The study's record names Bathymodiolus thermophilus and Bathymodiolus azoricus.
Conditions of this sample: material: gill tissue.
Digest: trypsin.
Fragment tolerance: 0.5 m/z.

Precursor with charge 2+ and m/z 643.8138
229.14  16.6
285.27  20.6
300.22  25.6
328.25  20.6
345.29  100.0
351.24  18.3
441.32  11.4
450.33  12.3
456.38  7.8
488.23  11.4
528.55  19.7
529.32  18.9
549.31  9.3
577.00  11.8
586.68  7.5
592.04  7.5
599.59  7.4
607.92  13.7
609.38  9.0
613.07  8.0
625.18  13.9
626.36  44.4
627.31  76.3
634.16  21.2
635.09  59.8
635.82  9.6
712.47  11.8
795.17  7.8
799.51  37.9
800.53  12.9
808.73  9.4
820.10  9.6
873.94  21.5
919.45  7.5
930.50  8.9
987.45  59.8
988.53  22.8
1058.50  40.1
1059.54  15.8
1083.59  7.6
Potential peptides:
1. NNAGMSYVVFGK (confidence 0.99)
Mods: none | Formula: C57H87N15O17S | Cleavages seen: 10 of 11 | Order taken from the database: G11-K12
Identified fragments:
229.14 → b2
300.22 → b3
351.24 → y3
450.33 → y4
488.23 → b5
549.31 → y5
586.68 → y11^2
635.09 → p-18^2
712.47 → y6
799.51 → y7
800.53 → y7 iso1
919.45 → b9-17
930.50 → y8
987.45 → y9
988.53 → y9 iso1
1058.50 → y10
1059.54 → y10 iso1
1083.59 → b10